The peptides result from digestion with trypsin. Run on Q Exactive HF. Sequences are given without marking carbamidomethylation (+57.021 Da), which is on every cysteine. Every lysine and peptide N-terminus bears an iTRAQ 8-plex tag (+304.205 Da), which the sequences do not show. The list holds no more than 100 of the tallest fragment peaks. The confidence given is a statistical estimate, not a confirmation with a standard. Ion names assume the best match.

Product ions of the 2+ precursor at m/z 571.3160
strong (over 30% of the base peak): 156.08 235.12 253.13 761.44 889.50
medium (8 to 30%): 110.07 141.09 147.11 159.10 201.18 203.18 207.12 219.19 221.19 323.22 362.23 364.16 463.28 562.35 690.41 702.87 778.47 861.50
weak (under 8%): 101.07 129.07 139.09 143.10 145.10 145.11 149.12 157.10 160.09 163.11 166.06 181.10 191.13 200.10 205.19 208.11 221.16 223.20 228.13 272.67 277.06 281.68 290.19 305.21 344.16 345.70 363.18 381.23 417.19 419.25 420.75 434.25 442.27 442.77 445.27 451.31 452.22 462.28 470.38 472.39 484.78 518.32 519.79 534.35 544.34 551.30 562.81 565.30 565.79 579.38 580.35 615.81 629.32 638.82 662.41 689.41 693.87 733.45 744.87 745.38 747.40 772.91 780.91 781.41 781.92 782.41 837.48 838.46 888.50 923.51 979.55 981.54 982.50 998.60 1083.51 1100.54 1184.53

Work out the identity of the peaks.
156.08 → y1 +H
253.13 → y2 +P
452.22 → y4 +AQ
362.23 → b1 +G
463.28 → b2 +T
562.35 → b3 +V
690.41 → b4 +Q
761.44 → b5 +A
889.50 → b6 +Q
235.12 → y2-H2O
363.18 → y3-H2O
364.16 → y3-NH3
445.27 → b2-H2O
544.34 → b3-H2O
534.35 → a3
662.41 → a4
733.45 → a5
861.50 → a6
562.81 → prec-NH3²⁺
200.10 → int QA
228.13 → int VQ
101.07 → immonium Q
110.07 → immonium H

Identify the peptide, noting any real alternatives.
#1 GTVQAQPH	99%

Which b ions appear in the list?
b1, b2, b3, b4, b5 and b6.

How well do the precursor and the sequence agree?
The m/z should be 571.3170 in theory, so the error is -1.7 ppm.

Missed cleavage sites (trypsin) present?
It has none.

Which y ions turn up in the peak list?
y1, y2 and y4.